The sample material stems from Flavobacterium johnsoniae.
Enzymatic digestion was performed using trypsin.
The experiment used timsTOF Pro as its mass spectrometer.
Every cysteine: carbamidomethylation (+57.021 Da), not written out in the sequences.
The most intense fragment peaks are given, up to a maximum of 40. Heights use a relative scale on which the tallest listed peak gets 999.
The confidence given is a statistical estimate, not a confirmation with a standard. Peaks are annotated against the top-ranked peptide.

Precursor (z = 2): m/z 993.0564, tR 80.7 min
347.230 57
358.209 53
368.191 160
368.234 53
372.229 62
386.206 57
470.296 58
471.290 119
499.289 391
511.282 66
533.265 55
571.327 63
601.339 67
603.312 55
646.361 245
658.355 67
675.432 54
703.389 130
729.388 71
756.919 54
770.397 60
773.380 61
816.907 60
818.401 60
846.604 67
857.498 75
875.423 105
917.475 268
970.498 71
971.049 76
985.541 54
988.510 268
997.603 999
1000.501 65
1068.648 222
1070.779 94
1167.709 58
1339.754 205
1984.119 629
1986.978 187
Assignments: y3 (347.230), y10 (997.603), y11 (1068.648), y12 (1167.709), y14 (1339.754), b5 (386.206), b6 (499.289), b7 (646.361), b8 (703.389), b9 (818.401), b10 (917.475), b11 (988.510), b5-H2O (368.191), b11-H2O (970.498), a5 (358.209)
Putative peptide: GGSALLFGN[+0.9840]VAPGGIVNLVTK
Posterior probability: 90%
Formula: C90H149N23O27; Error: -0.5 ppm; Explained intensity: 58%; Bond coverage: 8 of 20; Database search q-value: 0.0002; Source protein: Iron complex outermembrane recepter protein (SAMN05444388_10520, A0A1M5NI94); Residues: 149-169; Residues the ladder does not order: G1-L5, P12-L18, V19-K21